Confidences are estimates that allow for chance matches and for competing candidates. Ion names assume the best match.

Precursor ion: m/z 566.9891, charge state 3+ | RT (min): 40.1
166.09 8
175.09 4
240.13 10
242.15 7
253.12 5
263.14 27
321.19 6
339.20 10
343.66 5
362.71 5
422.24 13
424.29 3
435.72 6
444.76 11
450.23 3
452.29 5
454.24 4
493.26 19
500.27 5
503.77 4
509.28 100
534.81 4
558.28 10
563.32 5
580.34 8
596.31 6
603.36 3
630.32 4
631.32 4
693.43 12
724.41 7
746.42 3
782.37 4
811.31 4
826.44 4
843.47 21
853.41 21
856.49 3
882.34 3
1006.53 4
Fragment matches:
y7	746.42
y8	843.47
y8++	422.24
y9	1006.53
y9++	503.77
b2	240.13
b3	339.20
b4	452.29
b5	580.34
b6	693.43
b7	856.49
y8-NH3	826.44
b3-H2O	321.19
b5-NH3	563.32
a4	424.29
internal-PNNK	454.24
internal-PNNKAA	596.31
Candidate: [Gln->pyro-Glu]-QKVLQLYPNNKAAKT
Estimated probability: 0.99
Elemental formula: C77H127N21O22 | Calculated monoisotopic mass: 1697.9465 Da | Error: -0.6 ppm | Intensity explained: 31% | Backbone bonds with an ion: 7 of 14 | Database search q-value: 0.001 | Species: Homo sapiens | Observed mass: 1697.945 Da

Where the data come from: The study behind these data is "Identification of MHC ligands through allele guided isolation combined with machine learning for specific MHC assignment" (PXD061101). This one is from Homo sapiens. Conditions of this sample: strain: LP-1; material: cell line MHC class I immunopeptides; extract: sequential acetonitrile elution (mix). No enzymatic digestion preceded the measurement of these peptides. Spectra from Q Exactive, fragmentation method HCD.